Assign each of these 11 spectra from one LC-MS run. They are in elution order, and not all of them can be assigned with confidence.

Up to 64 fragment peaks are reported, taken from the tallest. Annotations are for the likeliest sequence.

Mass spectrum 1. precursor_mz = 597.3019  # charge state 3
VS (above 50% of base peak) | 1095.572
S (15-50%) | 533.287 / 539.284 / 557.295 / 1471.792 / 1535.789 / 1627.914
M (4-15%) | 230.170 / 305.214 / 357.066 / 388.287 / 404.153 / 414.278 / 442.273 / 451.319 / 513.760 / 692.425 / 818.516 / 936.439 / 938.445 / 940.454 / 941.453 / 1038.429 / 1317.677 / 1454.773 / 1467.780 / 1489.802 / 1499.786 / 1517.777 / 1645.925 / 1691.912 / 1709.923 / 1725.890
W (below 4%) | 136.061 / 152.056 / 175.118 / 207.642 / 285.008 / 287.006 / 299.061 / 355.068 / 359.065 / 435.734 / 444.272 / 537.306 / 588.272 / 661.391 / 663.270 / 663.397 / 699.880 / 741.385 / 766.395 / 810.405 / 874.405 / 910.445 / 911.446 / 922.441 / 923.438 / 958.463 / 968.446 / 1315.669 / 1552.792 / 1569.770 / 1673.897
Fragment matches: 305.214 = intact tag; 414.278 = a1; 442.273 = b1; 444.272 = y5-H3PO4++; 451.319 = y1; 741.385 = b4-CH4SO; 818.516 = y4; 874.405 = b5-H3PO4
Proposed peptides:
1. [TMTpro]-HM[Oxidation]SES[Phospho]PNRK[TMTpro]	85%
Mods: a TMTpro tag on the N-terminus, oxidation on M2, phosphorylation on S5 and a TMTpro tag on K9
Mass error: -0.0 ppm
From protein: Peptidyl-prolyl cis-trans isomerase G (Ppig, A2AR02)
Position in protein: 409-417

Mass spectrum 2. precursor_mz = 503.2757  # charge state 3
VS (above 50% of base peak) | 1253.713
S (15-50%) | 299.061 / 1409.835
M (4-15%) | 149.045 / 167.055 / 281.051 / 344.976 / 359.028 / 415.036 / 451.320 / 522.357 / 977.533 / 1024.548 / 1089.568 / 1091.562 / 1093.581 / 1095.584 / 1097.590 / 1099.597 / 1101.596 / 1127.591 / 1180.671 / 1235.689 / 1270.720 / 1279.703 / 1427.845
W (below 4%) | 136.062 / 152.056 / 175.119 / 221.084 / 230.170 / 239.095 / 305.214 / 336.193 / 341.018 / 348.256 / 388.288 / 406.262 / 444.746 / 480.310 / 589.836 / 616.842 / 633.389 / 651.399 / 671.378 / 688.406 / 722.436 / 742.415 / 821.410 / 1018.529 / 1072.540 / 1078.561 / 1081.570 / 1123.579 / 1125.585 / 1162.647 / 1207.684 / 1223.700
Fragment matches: 305.214 = intact tag; 406.262 = b1; 444.746 = b6-H3PO4++; 451.320 = y1; 522.357 = y2; 633.389 = y3-H2O; 651.399 = y3; 688.406 = b4-H3PO4; 722.436 = y4
Proposed peptides:
1. [TMTpro]-TGS[Phospho]RAEAK[TMTpro]	85%
2. [TMTpro]-T[Phospho]GSRAEAK[TMTpro]	5%
Mods: a TMTpro tag on the N-terminus, phosphorylation on S3 and a TMTpro tag on K8
Mass error: +0.0 ppm
From protein: Phospholipid-transporting ATPase VA (Atp10a, O54827)
Position in protein: 509-516

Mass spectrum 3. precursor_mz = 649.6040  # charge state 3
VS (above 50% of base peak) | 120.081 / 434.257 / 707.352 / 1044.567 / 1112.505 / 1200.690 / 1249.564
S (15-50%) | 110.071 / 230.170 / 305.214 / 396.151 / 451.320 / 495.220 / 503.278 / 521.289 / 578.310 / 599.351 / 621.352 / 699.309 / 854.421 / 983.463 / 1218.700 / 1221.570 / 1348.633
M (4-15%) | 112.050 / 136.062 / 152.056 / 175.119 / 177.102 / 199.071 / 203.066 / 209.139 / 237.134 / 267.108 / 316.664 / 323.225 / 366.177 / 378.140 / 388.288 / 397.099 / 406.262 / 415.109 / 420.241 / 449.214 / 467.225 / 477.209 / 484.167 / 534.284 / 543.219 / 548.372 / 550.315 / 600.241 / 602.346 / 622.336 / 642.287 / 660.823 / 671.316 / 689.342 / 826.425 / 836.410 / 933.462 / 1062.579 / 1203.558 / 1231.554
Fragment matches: 110.071 = H immonium; 120.081 = F immonium; 203.066 = y2-NH3; 209.139 = internal-HV-CO; 237.134 = internal-HV; 267.108 = internal-EH; 305.214 = intact tag; 366.177 = internal-EHV; 378.140 = internal-EEH-H2O; 396.151 = internal-EEH; 406.262 = a1; 434.257 = b1; 495.220 = internal-EEHV; 503.278 = b2-H2O; 521.289 = b2; 543.219 = internal-FEEH; 622.336 = a3; 689.342 = b4-H2O; 707.352 = b4; 826.425 = a5; 836.410 = b5-H2O; 854.421 = b5; 983.463 = b6; 1112.505 = b7; 1221.570 = a8; 1231.554 = b8-H2O; 1249.564 = b8; 1348.633 = b9
Proposed peptides:
1. [TMTpro]-ESEGFEEHVPS[Phospho]DNS	95%
Mods: a TMTpro tag on the N-terminus and phosphorylation on S11
Mass error: -0.1 ppm
From protein: Protein yippee-like 5 (Ypel5, P62700)
Position in protein: 108-121

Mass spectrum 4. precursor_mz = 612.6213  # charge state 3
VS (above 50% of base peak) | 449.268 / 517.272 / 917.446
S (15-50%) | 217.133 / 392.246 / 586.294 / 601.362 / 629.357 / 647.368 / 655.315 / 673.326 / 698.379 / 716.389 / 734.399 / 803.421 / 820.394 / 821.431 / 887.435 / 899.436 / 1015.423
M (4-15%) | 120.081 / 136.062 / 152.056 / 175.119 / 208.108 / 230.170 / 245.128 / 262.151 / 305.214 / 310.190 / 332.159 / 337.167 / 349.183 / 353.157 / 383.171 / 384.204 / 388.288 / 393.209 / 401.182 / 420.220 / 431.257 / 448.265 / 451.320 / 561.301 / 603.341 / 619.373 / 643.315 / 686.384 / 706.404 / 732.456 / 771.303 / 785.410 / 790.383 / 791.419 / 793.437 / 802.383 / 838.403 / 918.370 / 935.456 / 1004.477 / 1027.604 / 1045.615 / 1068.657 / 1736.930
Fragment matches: 120.081 = F immonium; 175.119 = y1; 217.133 = internal-PF-CO; 245.128 = internal-PF; 262.151 = y2; 305.214 = intact tag; 332.159 = y3-NH3; 337.167 = y7-H3PO4++; 349.183 = y3; 392.246 = b1; 420.220 = y4; 431.257 = b2-H2O; 449.268 = b2; 517.272 = y5; 586.294 = y6-H3PO4; 619.373 = a4; 629.357 = b4-H2O; 647.368 = b4; 673.326 = y7-H3PO4; 706.404 = a5; 716.389 = b5-H2O; 734.399 = b5; 771.303 = y7; 793.437 = a6; 803.421 = b6-H2O; 820.394 = y8-H3PO4; 821.431 = b6; 917.446 = y9-H3PO4; 918.370 = y8; 1004.477 = y10-H3PO4; 1015.423 = y9
Proposed peptides:
1. [TMTpro]-SGPTSSPFSS[Phospho]PASSR	98%
Mods: a TMTpro tag on the N-terminus and phosphorylation on S10
Mass error: -0.1 ppm

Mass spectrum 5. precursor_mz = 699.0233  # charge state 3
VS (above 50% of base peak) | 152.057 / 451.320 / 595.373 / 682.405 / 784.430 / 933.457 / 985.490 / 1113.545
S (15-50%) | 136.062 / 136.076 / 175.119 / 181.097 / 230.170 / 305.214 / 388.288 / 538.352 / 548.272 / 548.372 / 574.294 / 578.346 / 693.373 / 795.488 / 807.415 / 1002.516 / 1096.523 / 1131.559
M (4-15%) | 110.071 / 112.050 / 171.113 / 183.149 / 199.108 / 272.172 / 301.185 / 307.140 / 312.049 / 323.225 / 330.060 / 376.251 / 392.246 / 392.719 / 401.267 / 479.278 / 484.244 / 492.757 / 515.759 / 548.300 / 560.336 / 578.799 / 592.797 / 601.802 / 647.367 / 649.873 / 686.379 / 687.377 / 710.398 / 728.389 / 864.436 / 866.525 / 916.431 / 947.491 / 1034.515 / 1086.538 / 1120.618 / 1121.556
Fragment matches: 305.214 = intact tag; 392.246 = b1; 451.320 = y1; 479.278 = b2; 538.352 = y2; 560.336 = b3-H2O; 578.346 = b3; 595.373 = y3; 682.405 = y4; 693.373 = b4; 795.488 = y5; 807.415 = b5; 864.436 = b6; 866.525 = y6; 933.457 = b7-H3PO4; 1131.559 = b9-H3PO4
Proposed peptides:
1. [TMTpro]-SSVDNGS[Phospho]PTALSGSK[TMTpro]	99%
Mods: a TMTpro tag on the N-terminus, phosphorylation on S7 and a TMTpro tag on K15
Mass error: -0.5 ppm
From protein: Rho GTPase-activating protein 24 (Arhgap24, Q8C4V1)
Position in protein: 384-398

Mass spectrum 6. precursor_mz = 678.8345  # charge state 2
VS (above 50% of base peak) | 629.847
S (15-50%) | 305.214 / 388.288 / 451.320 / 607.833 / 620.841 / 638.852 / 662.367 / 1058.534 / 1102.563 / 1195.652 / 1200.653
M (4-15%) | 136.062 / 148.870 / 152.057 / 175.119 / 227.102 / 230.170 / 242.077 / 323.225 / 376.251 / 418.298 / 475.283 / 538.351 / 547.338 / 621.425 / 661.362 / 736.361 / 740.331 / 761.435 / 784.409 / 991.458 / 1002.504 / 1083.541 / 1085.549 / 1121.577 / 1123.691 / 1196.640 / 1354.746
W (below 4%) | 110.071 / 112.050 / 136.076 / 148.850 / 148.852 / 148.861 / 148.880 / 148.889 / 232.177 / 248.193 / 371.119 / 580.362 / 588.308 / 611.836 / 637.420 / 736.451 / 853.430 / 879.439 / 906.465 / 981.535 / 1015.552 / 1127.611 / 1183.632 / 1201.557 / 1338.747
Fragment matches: 175.119 = y1; 305.214 = intact tag; 475.283 = b2-H3PO4; 629.847 = prec-H3PO4++; 661.362 = b3-H3PO4; 784.409 = y7; 853.430 = y8-H3PO4
Proposed peptides:
1. [TMTpro]-TS[Phospho]WPPATGR	80%
2. [TMTpro]-T[Phospho]SWPPATGR	20%
From protein: Rho guanine nucleotide exchange factor 5 (Arhgef5, E9Q7D5)
Position in protein: 882-890

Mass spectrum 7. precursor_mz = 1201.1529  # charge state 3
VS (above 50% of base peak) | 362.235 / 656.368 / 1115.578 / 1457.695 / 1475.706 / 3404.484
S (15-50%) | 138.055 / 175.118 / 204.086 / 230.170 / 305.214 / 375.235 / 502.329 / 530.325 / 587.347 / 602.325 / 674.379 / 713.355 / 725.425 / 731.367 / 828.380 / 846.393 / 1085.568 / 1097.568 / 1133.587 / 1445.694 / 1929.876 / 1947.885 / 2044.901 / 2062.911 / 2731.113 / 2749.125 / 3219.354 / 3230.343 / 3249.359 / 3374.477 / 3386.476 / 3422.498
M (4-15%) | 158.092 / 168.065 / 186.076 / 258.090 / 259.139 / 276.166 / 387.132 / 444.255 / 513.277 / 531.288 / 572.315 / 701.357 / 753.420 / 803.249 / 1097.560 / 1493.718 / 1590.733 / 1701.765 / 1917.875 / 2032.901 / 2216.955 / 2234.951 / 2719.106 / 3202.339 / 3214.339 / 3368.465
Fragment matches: 158.092 = y1-NH3; 175.118 = y1; 258.090 = internal-PC[Carbamidomethyl]; 259.139 = y2-NH3; 276.166 = y2; 305.214 = intact tag; 362.235 = b1; 375.235 = y3; 387.132 = internal-PC[Carbamidomethyl]E; 444.255 = y4-H3PO4; 502.329 = a3; 530.325 = b3; 531.288 = y5-H3PO4; 587.347 = b4; 602.325 = y6-H3PO4; 656.368 = b5-H3PO4; 731.367 = y7-H3PO4; 753.420 = b6-H3PO4; 846.393 = y8-H3PO4; 1115.578 = y10-H3PO4; 1475.706 = y14-H3PO4; 1590.733 = y15-H3PO4; 1947.885 = y18-H3PO4; 2062.911 = y19-H3PO4; 2234.951 = y21-H3PO4
Proposed peptides:
1. [TMTpro]-GPAGS[Phospho]PC[Carbamidomethyl]EEGDDVEEDGTSDLRDEASS[Phospho]VTR	95%
2. [TMTpro]-GPAGS[Phospho]PC[Carbamidomethyl]EEGDDVEEDGTSDLRDEAS[Phospho]SVTR	5%
Mods: a TMTpro tag on the N-terminus, phosphorylation on S5, carbamidomethylation on C7 and phosphorylation on S27
Mass error: -1.1 ppm
From protein: Zinc finger CCCH domain-containing protein 18 (Zc3h18, Q0P678)
Position in protein: 88-117

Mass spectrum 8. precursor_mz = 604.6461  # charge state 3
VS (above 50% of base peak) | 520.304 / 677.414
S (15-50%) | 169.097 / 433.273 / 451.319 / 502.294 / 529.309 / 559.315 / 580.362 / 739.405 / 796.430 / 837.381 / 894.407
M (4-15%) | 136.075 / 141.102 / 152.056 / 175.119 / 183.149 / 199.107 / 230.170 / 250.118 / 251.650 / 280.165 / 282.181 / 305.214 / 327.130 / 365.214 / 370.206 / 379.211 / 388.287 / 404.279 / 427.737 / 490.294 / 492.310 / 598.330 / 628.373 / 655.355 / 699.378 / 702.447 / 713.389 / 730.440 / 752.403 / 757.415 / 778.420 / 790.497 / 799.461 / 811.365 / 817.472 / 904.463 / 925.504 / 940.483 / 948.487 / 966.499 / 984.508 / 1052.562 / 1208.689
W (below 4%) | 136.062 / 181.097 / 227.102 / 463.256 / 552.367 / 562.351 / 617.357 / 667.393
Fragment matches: 175.119 = y1; 305.214 = intact tag; 433.273 = b1; 492.310 = a2; 502.294 = b2-H2O; 520.304 = b2; 529.309 = y5; 598.330 = y6-H3PO4; 617.357 = b3; 699.378 = y7-H3PO4; 702.447 = a4; 730.440 = b4; 796.430 = y8-H3PO4; 799.461 = b5-H2O; 817.472 = b5; 894.407 = y8; 984.508 = y10-H3PO4
Proposed peptides:
1. [TMTpro]-QSPISTPTS[Phospho]PGSLR	98%
Mods: a TMTpro tag on the N-terminus and phosphorylation on S9
Mass error: +0.8 ppm
From protein: Neuronal migration protein doublecortin (Dcx, O88809)
Position in protein: 331-344

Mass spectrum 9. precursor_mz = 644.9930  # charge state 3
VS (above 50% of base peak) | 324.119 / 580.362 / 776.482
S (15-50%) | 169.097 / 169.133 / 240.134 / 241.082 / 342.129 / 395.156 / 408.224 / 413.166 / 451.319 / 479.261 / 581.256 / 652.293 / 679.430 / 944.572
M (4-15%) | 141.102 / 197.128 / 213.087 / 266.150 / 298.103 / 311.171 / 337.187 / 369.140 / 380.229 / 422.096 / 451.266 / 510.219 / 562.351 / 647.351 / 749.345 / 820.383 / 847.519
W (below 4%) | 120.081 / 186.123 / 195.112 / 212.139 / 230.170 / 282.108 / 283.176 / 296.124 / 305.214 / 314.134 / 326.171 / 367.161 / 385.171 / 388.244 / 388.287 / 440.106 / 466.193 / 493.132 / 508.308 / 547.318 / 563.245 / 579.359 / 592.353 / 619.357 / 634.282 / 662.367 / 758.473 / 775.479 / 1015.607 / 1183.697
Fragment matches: 141.102 = internal-AP-CO; 169.097 = internal-AP; 169.133 = internal-PV-CO; 197.128 = internal-PV; 240.134 = internal-APA; 241.082 = b2-H3PO4; 266.150 = internal-PAP; 305.214 = intact tag; 311.171 = internal-APAA; 326.171 = internal-PVE; 337.187 = internal-PAAP; 342.129 = b3-H3PO4; 380.229 = y4-NH3++; 408.224 = internal-PAAPA; 413.166 = b4-H3PO4; 422.096 = b3-H2O; 440.106 = b3; 451.319 = y1; 479.261 = internal-PAAPAA; 493.132 = b4-H2O; 508.308 = y7++; 510.219 = b5-H3PO4; 562.351 = y2-H2O; 580.362 = y2; 581.256 = b6-H3PO4; 592.353 = y9++; 619.357 = y10-NH3++; 652.293 = b7-H3PO4; 679.430 = y3; 749.345 = b8-H3PO4; 758.473 = y4-H2O; 776.482 = y4; 820.383 = b9-H3PO4; 847.519 = y5; 944.572 = y6; 1015.607 = y7; 1183.697 = y9
Proposed peptides:
1. [Acetyl]-S[Phospho]ETAPAAPAAPAPVEK[TMTpro]	95%
Mods: acetylation on the N-terminus, phosphorylation on S1 and a TMTpro tag on K16
Mass error: +0.3 ppm
From protein: Histone H1.3 (H1-3, P43277)
Position in protein: 2-17

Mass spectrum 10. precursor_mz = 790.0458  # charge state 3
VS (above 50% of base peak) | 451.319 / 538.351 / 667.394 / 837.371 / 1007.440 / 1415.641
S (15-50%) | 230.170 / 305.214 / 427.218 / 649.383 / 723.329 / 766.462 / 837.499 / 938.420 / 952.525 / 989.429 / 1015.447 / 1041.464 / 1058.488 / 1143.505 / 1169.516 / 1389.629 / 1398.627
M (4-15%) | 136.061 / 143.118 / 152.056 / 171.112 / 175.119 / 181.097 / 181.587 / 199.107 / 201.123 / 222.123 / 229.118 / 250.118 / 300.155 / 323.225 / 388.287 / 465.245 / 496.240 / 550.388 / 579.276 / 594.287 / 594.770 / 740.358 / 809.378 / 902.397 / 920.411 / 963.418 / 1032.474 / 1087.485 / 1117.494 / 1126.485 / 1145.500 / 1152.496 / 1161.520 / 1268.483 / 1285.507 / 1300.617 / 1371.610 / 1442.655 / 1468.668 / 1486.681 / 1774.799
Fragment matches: 143.118 = internal-AV-CO; 171.112 = internal-AV; 181.097 = internal-PT-H2O; 199.107 = internal-PT; 201.123 = internal-LD-CO; 229.118 = internal-LD; 300.155 = internal-LDA; 305.214 = intact tag; 427.218 = internal-PTLD; 451.319 = y1; 465.245 = b1; 538.351 = y2; 594.287 = b2; 649.383 = y3-H2O; 667.394 = y3; 723.329 = b3; 766.462 = y4; 809.378 = a4; 837.371 = b4; 837.499 = y5; 920.411 = b5-H2O; 938.420 = b5; 952.525 = y6; 1007.440 = b6-H3PO4; 1285.507 = b8-H2O
Proposed peptides:
1. [TMTpro]-C[Carbamidomethyl]EENTS[Phospho]PTLDAVESK[TMTpro]	98%
Mods: a TMTpro tag on the N-terminus, carbamidomethylation on C1, phosphorylation on S6 and a TMTpro tag on K15
Mass error: -0.3 ppm
From protein: Histone-lysine N-methyltransferase SETD2 (Setd2, E9Q5F9)
Position in protein: 885-899

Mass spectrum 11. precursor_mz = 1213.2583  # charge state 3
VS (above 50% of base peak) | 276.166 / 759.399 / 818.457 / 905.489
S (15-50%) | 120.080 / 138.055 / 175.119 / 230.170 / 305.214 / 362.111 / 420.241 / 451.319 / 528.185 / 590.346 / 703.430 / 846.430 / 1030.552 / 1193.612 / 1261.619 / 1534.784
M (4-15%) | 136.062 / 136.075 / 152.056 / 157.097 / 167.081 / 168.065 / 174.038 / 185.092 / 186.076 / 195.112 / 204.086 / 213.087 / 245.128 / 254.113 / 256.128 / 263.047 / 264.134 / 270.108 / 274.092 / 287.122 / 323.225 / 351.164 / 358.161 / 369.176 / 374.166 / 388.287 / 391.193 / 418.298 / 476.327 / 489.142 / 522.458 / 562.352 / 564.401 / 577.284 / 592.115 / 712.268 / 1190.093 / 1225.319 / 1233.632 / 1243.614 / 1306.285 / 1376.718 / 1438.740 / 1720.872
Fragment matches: 120.080 = F immonium; 136.075 = Y immonium; 157.097 = internal-SP-CO; 167.081 = internal-SP-H2O; 175.119 = y1; 185.092 = internal-SP; 195.112 = internal-PP; 213.087 = internal-PD; 245.128 = internal-PF; 256.128 = internal-PGT; 276.166 = y2; 305.214 = intact tag; 362.111 = internal-PS[Phospho]P; 369.176 = internal-PSPS; 374.166 = y3-NH3; 391.193 = y3; 420.241 = b1; 562.352 = a3; 590.346 = b3; 703.430 = b4; 759.399 = y7; 818.457 = b5; 846.430 = y8; 905.489 = b6; 1030.552 = y10; 1193.612 = y11; 1233.632 = a10; 1243.614 = b10-H2O; 1261.619 = b10; 1534.784 = y14
Proposed peptides:
1. [TMTpro]-DGLLDSPDSGLPPSPSPS[Phospho]PPFYALSPGTLDTR	45%
2. [TMTpro]-DGLLDSPDSGLPPSPS[Phospho]PSPPFYALSPGTLDTR	20%
3. [TMTpro]-DGLLDSPDSGLPPS[Phospho]PSPSPPFYALSPGTLDTR	20%
From protein: Refilin-A (Rflna, Q7TS73)
Position in protein: 19-50

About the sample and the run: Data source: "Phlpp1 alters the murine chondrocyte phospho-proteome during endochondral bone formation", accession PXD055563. The sample comes from Mus musculus. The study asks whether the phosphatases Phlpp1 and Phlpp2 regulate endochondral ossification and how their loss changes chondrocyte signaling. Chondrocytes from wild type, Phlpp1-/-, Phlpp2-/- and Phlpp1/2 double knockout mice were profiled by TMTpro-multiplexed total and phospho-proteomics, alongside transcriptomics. Experimental condition: material: chondrocytes; extract: phosphopeptide enriched (Fe-NTA); fraction: 07. Digest: trypsin. Instrument = Orbitrap Fusion Lumos.